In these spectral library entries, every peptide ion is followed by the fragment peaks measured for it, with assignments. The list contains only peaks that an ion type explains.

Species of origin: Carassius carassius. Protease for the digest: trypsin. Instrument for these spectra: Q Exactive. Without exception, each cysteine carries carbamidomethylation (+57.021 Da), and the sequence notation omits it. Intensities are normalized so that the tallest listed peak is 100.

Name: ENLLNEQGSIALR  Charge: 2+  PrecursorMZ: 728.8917
[175.119,13] y1
[226.082,14] b2-H2O
[244.093,28] b2
[288.203,4] y2
[339.168,19] b3-H2O
[357.177,20] b3
[359.239,11] y3
[470.263,4] b4
[616.377,40] y6
[744.435,39] y7
[873.479,30] y8
[970.497,16] y9-NH3
[987.522,100] y9
[1100.599,35] y10
Confidence: very high, 99%

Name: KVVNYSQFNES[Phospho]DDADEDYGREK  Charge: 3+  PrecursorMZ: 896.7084
[214.119,4] VN internal
[228.170,7] b2
[309.227,5] b3-H2O
[326.674,10] y5(2+)
[327.238,12] b3
[377.182,5] VNY internal
[424.254,9] b4-NH3
[489.279,14] y4
[587.315,6] b5-NH3
[604.344,13] b5
[652.340,50] y5
[691.377,4] b6
[754.833,4] b13-H3PO4(2+)
[767.367,24] y6
[819.438,20] b7
[864.048,10] precursor-H3PO4(3+)
[878.400,19] y7-H2O
[966.501,11] b8
[993.431,5] y8-H2O
[1011.437,37] y8
[1080.555,8] b9
[1082.472,44] y9
[1132.457,6] y19-H3PO4(2+)
[1197.492,30] y10
[1230.964,5] y20(2+)
[1312.526,12] y11
[1381.557,15] y12-H3PO4
[1508.657,5] b13-H3PO4
[1694.730,4] b15-H3PO4
[1771.704,30] y15-H3PO4
[1986.795,62] y17-H3PO4
[2084.773,9] y17
[2149.853,38] y18-H3PO4
[2263.906,46] y19-H3PO4
[2362.968,100] y20-H3PO4
[2444.016,17] b21-H3PO4
Confidence: very high, 99%